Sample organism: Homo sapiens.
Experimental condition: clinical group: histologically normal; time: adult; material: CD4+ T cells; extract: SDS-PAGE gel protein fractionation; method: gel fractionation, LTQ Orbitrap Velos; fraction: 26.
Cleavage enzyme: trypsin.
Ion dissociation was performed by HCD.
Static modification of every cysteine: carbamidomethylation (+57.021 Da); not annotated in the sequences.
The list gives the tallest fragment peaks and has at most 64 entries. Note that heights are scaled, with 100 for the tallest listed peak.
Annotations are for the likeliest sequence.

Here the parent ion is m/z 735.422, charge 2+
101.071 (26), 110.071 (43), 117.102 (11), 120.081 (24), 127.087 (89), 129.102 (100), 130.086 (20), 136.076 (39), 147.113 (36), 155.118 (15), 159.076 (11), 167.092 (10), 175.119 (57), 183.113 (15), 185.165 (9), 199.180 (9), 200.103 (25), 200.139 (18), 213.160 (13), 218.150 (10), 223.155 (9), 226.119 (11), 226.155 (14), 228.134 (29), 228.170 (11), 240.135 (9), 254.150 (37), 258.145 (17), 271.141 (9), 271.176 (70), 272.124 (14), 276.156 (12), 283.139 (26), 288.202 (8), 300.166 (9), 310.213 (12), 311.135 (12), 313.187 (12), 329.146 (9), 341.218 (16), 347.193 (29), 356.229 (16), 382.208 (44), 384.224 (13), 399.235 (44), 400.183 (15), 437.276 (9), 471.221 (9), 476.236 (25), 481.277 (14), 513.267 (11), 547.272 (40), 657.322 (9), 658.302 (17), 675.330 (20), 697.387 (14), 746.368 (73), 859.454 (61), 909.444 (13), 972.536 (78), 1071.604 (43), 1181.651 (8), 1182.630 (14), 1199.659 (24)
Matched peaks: 147.113 = y1 +K; 276.156 = y2 +E; 347.193 = y3 +A; 476.236 = y4 +E; 547.272 = y5 +A; 675.330 = y6 +Q; 746.368 = y7 +A; 859.454 = y8 +L; 972.536 = y9 +L; 1071.604 = y10 +V; 1199.659 = y11 +Q; 271.176 = b2 +(carb)-VK; 399.235 = b3 +Q; 129.102 = y1-H2O; 130.086 = y1-NH3; 258.145 = y2-H2O; 657.322 = y6-H2O; 658.302 = y6-NH3; 1181.651 = y11-H2O; 1182.630 = y11-NH3; 254.150 = b2-NH3; 382.208 = b3-NH3; 481.277 = b4-NH3; 185.165 = int VL-CO; 200.103 = int AQ; 200.139 = int QV-CO; 213.160 = int VL; 228.134 = int QV; 271.141 = int AQA; 272.124 = int AEA; 311.135 = int QAE-H2O; 313.187 = int LAQ; 329.146 = int QAE; 341.218 = int QVL; 356.229 = int KQV; 384.224 = int LAQA; 400.183 = int AQAE; 101.071 = immonium Q
Leading candidate: (carb)-VKQVLLAQAEAEK
Match confidence: 99%
PTMs: carbamylation on the N-terminus; Formula: C64H112N18O21; Calculated mass: 1468.8249 Da; Species: Homo sapiens; Order not fixed by the main ion series: V1-K2